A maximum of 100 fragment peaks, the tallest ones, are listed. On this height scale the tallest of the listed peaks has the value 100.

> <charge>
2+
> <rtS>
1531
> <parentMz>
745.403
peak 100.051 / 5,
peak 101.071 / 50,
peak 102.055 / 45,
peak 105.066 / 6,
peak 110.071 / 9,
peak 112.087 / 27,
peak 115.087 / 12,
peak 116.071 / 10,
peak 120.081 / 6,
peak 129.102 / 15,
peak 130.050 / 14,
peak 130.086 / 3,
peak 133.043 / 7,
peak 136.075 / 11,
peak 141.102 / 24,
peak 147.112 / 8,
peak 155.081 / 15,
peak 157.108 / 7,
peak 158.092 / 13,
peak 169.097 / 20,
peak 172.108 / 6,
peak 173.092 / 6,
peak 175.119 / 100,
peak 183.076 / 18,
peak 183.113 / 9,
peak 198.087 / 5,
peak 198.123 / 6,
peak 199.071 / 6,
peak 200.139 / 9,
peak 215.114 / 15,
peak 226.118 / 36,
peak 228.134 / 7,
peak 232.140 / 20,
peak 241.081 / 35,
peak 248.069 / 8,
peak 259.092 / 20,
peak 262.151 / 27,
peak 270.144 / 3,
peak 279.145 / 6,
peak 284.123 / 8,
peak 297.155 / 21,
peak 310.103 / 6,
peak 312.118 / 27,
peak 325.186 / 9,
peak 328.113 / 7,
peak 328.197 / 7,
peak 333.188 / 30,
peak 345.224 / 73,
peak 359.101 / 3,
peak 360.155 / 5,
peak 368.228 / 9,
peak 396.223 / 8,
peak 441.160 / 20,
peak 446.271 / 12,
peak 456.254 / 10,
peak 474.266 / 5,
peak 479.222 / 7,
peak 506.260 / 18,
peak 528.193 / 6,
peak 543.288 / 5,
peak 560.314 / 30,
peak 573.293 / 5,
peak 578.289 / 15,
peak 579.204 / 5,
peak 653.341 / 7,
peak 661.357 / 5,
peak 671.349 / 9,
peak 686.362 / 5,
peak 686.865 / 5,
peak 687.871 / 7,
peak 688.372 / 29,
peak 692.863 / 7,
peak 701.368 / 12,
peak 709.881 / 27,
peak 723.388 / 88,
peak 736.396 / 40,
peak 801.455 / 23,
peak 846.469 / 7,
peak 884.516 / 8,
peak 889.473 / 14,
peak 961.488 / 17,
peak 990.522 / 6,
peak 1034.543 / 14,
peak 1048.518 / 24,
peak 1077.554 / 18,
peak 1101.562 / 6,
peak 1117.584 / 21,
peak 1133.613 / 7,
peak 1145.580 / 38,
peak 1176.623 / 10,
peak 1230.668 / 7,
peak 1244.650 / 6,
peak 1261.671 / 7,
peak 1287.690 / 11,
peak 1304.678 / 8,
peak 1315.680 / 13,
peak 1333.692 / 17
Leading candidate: none found
Measured neutral mass: 1488.791 Da

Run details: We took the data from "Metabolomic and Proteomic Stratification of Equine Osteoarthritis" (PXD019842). The sample originates from Equus caballus. Synovial fluid from horses with varying osteoarthritis severity was analysed by label-free proteomics, both native and after ProteoMiner depletion. The study aims to find protein markers that stratify osteoarthritis severity. The proteins were cleaved with trypsin. MS instrument: Q Exactive.